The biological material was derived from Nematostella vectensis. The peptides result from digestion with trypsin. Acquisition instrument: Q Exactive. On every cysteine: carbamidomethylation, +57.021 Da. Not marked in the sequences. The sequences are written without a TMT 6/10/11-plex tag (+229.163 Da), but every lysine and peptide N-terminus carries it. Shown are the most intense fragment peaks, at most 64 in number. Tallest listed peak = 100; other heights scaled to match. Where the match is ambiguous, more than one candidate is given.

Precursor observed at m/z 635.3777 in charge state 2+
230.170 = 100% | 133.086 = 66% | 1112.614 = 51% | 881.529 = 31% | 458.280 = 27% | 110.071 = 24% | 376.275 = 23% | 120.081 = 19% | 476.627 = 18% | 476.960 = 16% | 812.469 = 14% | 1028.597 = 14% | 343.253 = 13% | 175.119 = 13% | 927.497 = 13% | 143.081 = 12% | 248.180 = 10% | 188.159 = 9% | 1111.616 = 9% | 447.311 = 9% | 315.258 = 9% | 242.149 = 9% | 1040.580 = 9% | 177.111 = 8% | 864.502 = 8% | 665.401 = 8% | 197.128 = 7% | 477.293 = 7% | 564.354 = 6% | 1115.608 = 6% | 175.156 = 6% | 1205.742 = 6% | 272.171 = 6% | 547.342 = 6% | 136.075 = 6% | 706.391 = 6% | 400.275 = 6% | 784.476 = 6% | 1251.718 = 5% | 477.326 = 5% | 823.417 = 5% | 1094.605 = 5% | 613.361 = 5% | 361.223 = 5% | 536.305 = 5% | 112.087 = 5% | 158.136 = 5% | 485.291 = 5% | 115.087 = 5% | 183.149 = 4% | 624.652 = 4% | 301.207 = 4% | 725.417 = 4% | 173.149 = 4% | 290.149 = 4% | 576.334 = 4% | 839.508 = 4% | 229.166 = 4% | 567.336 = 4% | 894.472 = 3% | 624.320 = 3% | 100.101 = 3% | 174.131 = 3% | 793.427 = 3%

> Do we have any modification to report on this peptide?
No reportable modification.

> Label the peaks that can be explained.
y1 +K (376.275); y2 +T (477.326); y3 +S (564.354); y4 +T (665.401); y5 +F (812.469); y6 +D (927.497); b1 +L (343.253); b2 +D (458.280); b4 +FT (706.391); b5 +S (793.427); b6 +T (894.472); a1 (315.258); immonium F (120.081); intact tag (230.170)

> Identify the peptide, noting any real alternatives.
1. LDFTSTK (99%)